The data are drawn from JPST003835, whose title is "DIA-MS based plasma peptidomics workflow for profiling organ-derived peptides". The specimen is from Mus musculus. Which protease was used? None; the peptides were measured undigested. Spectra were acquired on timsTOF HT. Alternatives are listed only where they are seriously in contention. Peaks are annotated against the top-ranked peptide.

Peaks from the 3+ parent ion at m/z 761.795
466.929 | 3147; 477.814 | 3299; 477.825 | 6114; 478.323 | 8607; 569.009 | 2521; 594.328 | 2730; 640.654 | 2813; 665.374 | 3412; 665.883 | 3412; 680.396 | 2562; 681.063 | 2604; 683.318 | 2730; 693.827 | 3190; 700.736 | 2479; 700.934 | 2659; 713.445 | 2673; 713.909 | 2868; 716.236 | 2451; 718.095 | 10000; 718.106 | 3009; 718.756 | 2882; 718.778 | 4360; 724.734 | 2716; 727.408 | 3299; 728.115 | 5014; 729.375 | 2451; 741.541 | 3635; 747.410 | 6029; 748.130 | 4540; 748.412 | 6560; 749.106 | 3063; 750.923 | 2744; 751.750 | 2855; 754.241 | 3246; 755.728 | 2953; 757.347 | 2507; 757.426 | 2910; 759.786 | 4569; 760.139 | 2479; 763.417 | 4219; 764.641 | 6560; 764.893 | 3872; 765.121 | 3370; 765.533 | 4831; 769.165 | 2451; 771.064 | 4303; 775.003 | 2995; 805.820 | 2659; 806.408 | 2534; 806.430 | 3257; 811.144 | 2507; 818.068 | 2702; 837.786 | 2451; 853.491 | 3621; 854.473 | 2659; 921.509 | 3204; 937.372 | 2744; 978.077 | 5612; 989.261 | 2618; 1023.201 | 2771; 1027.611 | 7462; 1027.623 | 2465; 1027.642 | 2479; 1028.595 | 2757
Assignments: [(477.825, "y8^2"), (713.445, "y12^2"), (978.077, "y17^2"), (1027.611, "y18^2"), (728.115, "y19^3"), (665.374, "b12^2"), (713.909, "b13^2")]
Candidates, best first:
1. TKVSSLIERISDPKDLKKLL 90%
PTMs: none; Calculated monoisotopic mass: 2282.3573 Da; Explained intensity: 14%; Cleavages seen: 6 of 19; Taxon: Mus musculus; Observed mass: 2282.363 Da; Order not shown by the fragments: S4-E8, R9-D12, K14-L20